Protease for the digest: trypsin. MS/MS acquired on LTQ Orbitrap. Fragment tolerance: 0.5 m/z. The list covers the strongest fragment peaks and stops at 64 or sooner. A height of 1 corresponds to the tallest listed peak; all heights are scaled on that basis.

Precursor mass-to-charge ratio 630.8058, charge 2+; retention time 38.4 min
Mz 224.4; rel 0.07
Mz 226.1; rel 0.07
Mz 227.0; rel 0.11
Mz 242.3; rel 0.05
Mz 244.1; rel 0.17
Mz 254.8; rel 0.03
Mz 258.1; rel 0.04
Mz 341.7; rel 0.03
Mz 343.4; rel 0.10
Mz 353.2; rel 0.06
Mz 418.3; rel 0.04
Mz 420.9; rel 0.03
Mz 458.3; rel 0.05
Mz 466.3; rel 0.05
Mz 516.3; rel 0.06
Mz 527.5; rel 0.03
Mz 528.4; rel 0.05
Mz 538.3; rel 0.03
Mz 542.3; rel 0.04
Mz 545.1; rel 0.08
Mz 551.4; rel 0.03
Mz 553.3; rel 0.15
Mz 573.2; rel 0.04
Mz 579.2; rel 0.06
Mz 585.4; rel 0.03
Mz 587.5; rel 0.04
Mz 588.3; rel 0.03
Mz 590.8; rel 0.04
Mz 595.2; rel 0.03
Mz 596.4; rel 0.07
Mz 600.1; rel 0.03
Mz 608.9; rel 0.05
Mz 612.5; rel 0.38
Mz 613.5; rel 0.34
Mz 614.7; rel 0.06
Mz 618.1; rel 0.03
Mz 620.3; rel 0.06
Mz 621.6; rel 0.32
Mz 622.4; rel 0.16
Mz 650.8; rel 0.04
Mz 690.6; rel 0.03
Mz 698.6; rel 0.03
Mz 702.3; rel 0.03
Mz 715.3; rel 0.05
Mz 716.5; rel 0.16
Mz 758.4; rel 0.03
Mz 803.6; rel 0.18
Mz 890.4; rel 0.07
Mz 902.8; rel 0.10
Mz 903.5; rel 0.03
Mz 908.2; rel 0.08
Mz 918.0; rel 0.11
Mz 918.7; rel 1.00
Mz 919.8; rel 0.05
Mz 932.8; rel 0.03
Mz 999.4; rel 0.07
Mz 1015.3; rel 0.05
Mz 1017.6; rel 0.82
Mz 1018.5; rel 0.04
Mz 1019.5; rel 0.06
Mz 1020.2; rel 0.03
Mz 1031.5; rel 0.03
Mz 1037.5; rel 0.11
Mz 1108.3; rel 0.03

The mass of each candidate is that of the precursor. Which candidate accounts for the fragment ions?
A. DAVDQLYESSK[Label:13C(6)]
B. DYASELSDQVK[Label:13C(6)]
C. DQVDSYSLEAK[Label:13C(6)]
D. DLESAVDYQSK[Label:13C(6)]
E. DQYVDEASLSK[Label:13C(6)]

DQVDSYSLEAK[Label:13C(6)], option C. Counting the matched b and y ions gives 2 for A, 2 for B, 16 for C, 4 for D and 7 for E.

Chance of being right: 0.99
Labelled peaks: y3 (353.2), y4 (466.3), y5 (553.3), y6 (716.5), y7 (803.6), y8 (918.7), y9 (1017.6), b2 (244.1), b3 (343.4), b4 (458.3), b5 (545.1), b9 (1037.5), y6-H2O (698.6), b2-H2O (226.1), b2-NH3 (227.0), b5-NH3 (528.4), b8-H2O (890.4), b9-H2O (1019.5), prec-H2O++ (621.6), y8 isotope (919.8), y9 isotope (1018.5)